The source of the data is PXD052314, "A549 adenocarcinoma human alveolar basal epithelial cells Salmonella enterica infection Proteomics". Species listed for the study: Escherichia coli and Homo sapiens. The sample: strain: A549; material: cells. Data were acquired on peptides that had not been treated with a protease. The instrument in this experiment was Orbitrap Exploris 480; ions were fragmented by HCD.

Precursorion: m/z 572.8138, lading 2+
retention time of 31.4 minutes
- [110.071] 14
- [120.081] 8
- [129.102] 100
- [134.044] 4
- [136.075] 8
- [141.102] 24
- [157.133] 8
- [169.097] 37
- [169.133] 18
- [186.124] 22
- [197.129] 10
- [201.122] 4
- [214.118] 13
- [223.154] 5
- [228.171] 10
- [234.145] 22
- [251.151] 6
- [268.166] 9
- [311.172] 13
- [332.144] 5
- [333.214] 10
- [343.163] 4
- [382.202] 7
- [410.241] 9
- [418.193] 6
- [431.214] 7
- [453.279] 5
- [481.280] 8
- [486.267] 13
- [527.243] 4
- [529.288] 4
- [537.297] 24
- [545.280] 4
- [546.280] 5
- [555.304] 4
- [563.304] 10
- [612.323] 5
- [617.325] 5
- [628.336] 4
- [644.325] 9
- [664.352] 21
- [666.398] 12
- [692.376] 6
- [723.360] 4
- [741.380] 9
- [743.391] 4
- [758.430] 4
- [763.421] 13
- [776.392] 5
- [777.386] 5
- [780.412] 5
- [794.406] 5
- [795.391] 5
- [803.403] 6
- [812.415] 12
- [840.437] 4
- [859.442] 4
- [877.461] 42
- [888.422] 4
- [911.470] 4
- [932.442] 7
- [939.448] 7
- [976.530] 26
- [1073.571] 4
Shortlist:
#1 APVNVTTEVKS, probability 99%
Modified residues: none
Monoisotopic mass: 1143.6136 Da
Precursor error: -0.4 ppm
Matched intensity: 56%
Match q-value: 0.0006
Observed mass: 1143.613 Da
Order not shown by the fragments: T7-E8, K10-S11
Assignments: 234.145 y2 +KS; 333.214 y3 +V; 563.304 y5 +TE; 664.352 y6 +T; 763.421 y7 +V; 877.461 y8 +N; 976.530 y9 +V; 537.297 y10^2 +P; 169.097 b2 +AP; 268.166 b3 +V; 481.280 b5 +NV; 812.415 b8 +TTE; 546.280 y5-NH3; 794.406 b8-H2O; 795.391 b8-NH3; 141.102 a2; 453.279 a5; 169.133 PV-CO internal; 186.124 VN-CO internal; 197.129 PV internal; 201.122 VT internal; 214.118 VN internal; 228.171 VK internal; 311.172 PVN internal; 332.144 TTE internal; 410.241 PVNV internal; 431.214 VTTE internal